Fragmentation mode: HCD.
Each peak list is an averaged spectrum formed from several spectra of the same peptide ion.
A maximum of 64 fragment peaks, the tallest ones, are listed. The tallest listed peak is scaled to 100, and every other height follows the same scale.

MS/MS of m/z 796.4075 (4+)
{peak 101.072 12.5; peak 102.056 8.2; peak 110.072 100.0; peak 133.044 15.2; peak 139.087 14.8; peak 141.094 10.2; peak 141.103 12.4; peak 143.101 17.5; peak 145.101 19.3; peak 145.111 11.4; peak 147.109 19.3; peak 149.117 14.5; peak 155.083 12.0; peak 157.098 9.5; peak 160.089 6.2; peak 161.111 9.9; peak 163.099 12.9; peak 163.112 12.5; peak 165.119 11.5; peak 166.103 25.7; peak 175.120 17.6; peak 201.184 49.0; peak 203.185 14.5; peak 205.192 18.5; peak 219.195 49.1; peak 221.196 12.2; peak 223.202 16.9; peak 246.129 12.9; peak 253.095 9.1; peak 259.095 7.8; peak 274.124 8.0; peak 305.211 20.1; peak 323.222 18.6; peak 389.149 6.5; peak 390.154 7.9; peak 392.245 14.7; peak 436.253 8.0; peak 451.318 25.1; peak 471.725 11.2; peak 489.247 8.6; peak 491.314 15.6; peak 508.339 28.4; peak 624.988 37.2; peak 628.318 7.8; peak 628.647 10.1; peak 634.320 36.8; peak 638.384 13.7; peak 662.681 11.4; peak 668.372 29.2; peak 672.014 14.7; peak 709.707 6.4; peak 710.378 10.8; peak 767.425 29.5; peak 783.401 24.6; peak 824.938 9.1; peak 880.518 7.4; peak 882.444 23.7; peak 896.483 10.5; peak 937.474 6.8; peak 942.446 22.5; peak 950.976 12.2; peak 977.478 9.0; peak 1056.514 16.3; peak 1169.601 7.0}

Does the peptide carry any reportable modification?
Yes, it bears an iTRAQ 8-plex tag on the N-terminus, carbamidomethylation on C16, carbamidomethylation on C19 and an iTRAQ 8-plex tag on K21.

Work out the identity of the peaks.
451.318  y1
508.339  y2
668.372  y3
783.401  y4
896.483  y5
1056.514  y6
1169.601  y7
710.378  y9++
392.245  b1
491.314  b2
638.384  b3
767.425  b4
880.518  b5
824.938  b11++
882.444  b12++
950.976  b13++
634.320  b13+++
672.014  b14+++
709.707  b15+++
246.129  internal-IC[+57.0215]-CO
253.095  internal-HD
274.124  internal-IC[+57.0215]
389.149  internal-C[+57.0215]LD
390.154  internal-HHD
101.072  immonium Q
102.056  immonium E
110.072  immonium H
133.044  immonium C(cam)
305.211  intact tag

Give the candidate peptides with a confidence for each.
[+304.2054]-SVFELTQQHHHDHLIC[+57.0215]LDC[+57.0215]GK[+304.2054]
Match confidence: 99%
Not ruled out: none

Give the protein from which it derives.
Ferric uptake regulation protein (fur, P0A9A9), residues 78 to 98.

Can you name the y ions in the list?
y1, y2, y3, y4, y5, y6, y7 and y9.

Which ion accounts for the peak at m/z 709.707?
m/z 709.707 is due to b15+++, that is, the first 15 residues (SVFELTQQHHHDHLI), charge 3+.